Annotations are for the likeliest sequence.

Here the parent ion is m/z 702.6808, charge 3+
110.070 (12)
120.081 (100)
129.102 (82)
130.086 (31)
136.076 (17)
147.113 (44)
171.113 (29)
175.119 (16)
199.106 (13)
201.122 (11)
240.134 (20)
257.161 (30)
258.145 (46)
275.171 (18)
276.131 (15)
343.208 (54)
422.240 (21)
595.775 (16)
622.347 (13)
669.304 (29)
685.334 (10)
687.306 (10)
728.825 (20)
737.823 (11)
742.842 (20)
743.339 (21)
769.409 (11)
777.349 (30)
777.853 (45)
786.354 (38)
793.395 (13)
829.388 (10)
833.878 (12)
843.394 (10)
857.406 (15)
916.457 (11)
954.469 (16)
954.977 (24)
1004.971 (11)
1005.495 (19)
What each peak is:
m/z 147.113: y1
m/z 275.171: y2
m/z 422.240: y3
m/z 622.347: y5
m/z 769.409: y6
m/z 954.469: y14^2
m/z 1004.971: y15^2
m/z 199.106: b2
m/z 595.775: b9^2
m/z 669.304: b10^2
m/z 742.842: b11^2
m/z 786.354: b12^2
m/z 129.102: y1-18
m/z 130.086: y1-17
m/z 257.161: y2-18
m/z 258.145: y2-17
m/z 777.349: b12-18^2
m/z 777.853: b12-17^2
m/z 833.878: b13-18^2
m/z 171.113: a2
m/z 201.122: int. SL
m/z 110.070: imm. H
m/z 120.081: imm. F
m/z 136.076: imm. Y
m/z 743.339: b11^2+i
m/z 954.977: y14^2+i
Interpretation: PTGHEWRYYFFSLFQK
Reliability: high
Mods: none | Molecular formula: C104H136N24O24 | Calculated monoisotopic mass: 2105.0159 Da | Precursor error: +2.2 ppm | Explained intensity: 76% | Bonds covered: 9 of 15 | Stretches of unproven order: G3-Y9

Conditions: Experimental condition: run type: standard. Fragmentation method: HCD. Material: synthetic peptides.